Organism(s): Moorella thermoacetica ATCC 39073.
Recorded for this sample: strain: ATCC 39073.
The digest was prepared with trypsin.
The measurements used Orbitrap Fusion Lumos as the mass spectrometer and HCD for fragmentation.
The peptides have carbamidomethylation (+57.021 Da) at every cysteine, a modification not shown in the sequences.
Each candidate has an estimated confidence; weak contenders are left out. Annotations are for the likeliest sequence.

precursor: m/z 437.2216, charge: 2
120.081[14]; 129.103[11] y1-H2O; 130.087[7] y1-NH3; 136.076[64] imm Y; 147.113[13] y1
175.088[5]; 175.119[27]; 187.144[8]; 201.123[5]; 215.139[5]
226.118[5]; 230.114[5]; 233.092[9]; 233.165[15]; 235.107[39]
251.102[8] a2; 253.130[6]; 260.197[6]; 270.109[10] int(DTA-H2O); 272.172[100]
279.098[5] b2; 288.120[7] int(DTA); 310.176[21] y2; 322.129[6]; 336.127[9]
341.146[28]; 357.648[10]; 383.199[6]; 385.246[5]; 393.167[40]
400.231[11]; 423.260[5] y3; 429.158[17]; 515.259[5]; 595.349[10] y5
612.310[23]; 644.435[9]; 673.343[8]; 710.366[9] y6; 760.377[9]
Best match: YDTAIYK 99%
Mods: none; Monoisotopic mass: 872.4280 Da; Mass error: +0.8 ppm; Intensity explained: 28%; Cleavages seen: 5 of 6; Measured neutral mass: 872.429 Da